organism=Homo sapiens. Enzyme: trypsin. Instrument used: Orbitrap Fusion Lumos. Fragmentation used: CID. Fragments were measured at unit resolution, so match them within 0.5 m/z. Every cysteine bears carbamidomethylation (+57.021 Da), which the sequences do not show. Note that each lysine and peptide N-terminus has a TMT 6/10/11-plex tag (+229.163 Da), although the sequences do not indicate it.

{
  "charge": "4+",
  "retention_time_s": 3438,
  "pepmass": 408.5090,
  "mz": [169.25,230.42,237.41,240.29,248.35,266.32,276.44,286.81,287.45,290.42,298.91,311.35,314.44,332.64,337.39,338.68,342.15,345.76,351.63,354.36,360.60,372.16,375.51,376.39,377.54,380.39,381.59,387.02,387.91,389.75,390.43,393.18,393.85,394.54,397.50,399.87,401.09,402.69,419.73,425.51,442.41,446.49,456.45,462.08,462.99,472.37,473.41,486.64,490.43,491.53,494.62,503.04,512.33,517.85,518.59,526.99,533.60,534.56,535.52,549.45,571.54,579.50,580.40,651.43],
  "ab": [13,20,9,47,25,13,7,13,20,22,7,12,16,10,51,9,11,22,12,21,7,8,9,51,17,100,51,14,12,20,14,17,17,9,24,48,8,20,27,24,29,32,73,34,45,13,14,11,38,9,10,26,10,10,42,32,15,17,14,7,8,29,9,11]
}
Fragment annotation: y1 +K 376.39; y2 +N 490.43; y6^2 462.99; y7^2 +Q 526.99; b2 +VL 442.41; b3 +H 579.50; b3^2 290.42; b6^2 +QAL 446.49; b7^2 +L 503.04; b8^2 +H 571.54; y1 13C 377.54; y2 13C 491.53; b3 13C 580.40
Best match: VLHQALLHNK, confident
PTMs: only the fixed ones
Formula: C69[13C]8H129N19[15N]2O17
Calculated mass: 1630.0084 Da
Precursor mass error: -0.9 ppm
Share of listed intensity explained: 25%
Backbone bonds with an ion: 7 of 9
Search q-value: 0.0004
From protein: ATP-binding cassette sub-family C member 3 (ABCC3, O15438)
Position in protein: 1043-1052
Species: Homo sapiens
Observed mass: 1630.007 Da